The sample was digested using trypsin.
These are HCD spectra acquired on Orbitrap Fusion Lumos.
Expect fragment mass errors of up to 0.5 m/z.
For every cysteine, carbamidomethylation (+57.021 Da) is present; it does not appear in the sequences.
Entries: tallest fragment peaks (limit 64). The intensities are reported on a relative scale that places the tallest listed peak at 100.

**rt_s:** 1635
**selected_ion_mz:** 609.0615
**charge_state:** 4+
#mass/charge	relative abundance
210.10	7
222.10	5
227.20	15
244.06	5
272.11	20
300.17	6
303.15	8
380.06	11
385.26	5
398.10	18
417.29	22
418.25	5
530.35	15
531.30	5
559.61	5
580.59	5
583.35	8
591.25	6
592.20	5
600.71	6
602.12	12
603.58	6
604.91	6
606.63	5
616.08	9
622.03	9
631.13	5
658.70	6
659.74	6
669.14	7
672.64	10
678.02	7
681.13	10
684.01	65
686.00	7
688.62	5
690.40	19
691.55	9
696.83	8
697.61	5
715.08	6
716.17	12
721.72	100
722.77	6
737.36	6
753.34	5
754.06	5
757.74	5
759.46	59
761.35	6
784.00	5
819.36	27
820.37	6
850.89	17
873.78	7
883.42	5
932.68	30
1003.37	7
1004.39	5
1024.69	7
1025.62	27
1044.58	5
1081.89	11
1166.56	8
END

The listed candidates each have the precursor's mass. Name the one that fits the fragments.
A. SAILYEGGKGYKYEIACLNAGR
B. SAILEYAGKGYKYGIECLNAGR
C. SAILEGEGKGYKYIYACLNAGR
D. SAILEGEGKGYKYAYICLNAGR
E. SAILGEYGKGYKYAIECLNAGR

Best fit: E
Matching b and y ions: 20 for A, 16 for B, 18 for C, 17 for D and 22 for E.

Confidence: 0.99
Annotated peaks:
303.15  y3
417.29  y4
530.35  y5
690.40  y6
819.36  y7
1166.56  y10
850.89  y15(2+)
622.03  y16(3+)
684.01  y18(3+)
1081.89  y19(2+)
721.72  y19(3+)
759.46  y20(3+)
272.11  b3
385.26  b4
716.17  b13(2+)
418.25  y4 iso1
531.30  y5 iso1
691.55  y6 iso1
820.37  y7 iso1